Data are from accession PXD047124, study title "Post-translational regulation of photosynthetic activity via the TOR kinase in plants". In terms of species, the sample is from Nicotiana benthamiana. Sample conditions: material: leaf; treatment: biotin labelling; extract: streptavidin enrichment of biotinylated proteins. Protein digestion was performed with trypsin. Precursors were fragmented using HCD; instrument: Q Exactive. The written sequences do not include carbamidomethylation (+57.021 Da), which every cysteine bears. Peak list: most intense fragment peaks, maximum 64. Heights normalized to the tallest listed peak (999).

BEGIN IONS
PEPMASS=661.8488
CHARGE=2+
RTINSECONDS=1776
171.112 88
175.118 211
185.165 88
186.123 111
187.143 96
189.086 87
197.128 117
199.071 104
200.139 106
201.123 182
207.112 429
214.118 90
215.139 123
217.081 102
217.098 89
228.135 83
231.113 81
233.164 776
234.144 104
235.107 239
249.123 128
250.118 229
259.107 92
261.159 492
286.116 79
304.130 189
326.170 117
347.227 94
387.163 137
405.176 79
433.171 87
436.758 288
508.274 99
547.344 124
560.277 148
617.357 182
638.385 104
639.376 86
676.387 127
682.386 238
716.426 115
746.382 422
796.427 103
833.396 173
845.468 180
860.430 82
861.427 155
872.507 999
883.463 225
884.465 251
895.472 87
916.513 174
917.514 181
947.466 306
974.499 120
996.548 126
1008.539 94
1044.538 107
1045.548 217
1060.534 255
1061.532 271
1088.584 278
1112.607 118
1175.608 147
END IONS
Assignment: FSSEPVESILSK 99%
Precursor mass error: +4.9 ppm | Explained intensity: 29% | Neutral mass: 1321.683 Da | Order not shown by the fragments: S3-E4, P5-V6, S8-I9, S11-K12
Peak assignments:
a2: 207.112
b2-H2O: 217.098
y2: 234.144
b2: 235.107
b3-H2O: 304.130
internal EPV: 326.170
y3: 347.227
b4-H2O: 433.171
y8++: 436.758
y5: 547.344
y6: 676.387
y8: 872.507
y10: 1088.584
y11: 1175.608